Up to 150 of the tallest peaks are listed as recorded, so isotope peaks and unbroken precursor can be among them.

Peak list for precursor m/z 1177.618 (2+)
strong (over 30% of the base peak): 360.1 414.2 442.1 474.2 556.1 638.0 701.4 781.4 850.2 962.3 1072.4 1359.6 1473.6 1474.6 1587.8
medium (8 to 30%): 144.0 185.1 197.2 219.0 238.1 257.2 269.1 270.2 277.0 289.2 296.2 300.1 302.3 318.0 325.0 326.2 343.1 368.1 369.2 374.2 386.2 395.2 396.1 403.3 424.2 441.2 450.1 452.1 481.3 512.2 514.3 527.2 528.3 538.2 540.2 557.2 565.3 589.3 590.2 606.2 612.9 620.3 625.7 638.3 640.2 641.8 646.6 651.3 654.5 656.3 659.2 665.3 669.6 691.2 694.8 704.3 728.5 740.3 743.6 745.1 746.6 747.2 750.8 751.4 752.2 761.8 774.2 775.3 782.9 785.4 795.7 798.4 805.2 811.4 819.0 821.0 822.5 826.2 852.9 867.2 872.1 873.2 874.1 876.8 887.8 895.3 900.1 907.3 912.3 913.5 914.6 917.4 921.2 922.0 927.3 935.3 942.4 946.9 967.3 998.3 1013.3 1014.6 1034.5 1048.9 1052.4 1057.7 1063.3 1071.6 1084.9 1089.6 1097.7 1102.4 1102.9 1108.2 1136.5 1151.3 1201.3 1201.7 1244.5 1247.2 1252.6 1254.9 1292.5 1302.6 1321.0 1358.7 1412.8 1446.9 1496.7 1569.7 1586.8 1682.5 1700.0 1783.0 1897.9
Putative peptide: VSTGNPVIINGTEGTIVLN[Deamidated]ANNR
Match probability: 0.85
Other contenders: something unlisted, 0.15
Modified residues: deamidation on N19 | Chemical formula: C99H168N30O36 | Intensity explained: 18% | Bond coverage: 10 of 22 | Order not shown by the fragments: V1-P6, T12-E13, G14-L18, A20-N21, N22-R23
Annotated peaks: {"289.2": "y(2)", "441.2": "b(5)-18", "442.1": "b(5)-17", "474.2": "y(4)", "538.2": "b(6)-18", "556.1": "b(6)", "589.3": "y(5)", "740.3": "a(8)", "751.4": "b(8)-17", "850.2": "y(16)^2", "900.1": "y(17)^2", "1034.5": "b(11)-18", "1052.4": "b(11)", "1072.4": "y(10)", "1136.5": "b(12)-17", "1302.6": "y(12)", "1359.6": "y(13)", "1473.6": "y(14)", "1569.7": "y(15)-17", "1586.8": "y(15)"}

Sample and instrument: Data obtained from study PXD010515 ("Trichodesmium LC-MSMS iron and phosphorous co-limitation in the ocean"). Sample organism: Trichodesmium erythraeum IMS101. Sample details: strain: IMS101. Cleavage enzyme: trypsin. The peptides were measured on Orbitrap Fusion. Fragment m/z values are accurate only to about 0.5.